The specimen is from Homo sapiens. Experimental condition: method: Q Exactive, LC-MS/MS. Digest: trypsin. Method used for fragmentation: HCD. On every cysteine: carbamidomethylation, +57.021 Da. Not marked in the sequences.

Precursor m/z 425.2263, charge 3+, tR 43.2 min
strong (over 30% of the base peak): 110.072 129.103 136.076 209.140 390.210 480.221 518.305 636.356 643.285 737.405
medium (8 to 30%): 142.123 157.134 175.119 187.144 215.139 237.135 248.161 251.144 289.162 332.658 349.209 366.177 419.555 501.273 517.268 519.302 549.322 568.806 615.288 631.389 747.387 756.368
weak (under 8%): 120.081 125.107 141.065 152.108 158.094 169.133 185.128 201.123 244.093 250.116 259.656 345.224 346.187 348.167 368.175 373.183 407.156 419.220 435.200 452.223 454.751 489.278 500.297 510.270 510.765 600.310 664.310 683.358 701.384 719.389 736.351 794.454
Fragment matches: 110.07 = immonium H, 136.08 = immonium Y, 158.09 = y1-17, 175.12 = y1, 209.14 = a2, 237.14 = b2, 244.09 = int. EN, 251.14 = y4-17(2+), 259.66 = y4(2+), 289.16 = y2, 348.17 = b3-18, 366.18 = b3, 373.18 = y3-17, 390.21 = y3, 407.16 = int. ENY, 419.22 = precursor-18(3+), 419.56 = precursor-17(3+), 452.22 = a4, 454.75 = y7(2+), 480.22 = b4, 500.30 = y4-18, 510.27 = y8-18(2+), 510.77 = y8-17(2+), 518.31 = y4, 568.81 = y9(2+), 615.29 = a5, 631.39 = y5, 643.29 = b5, 756.37 = b6, 794.45 = y6
Peptide: HVENYLKTNR (confidence 0.99)
PTMs: none
Error: -0.3 ppm
Protein's organism: Homo sapiens
Order taken from the database: none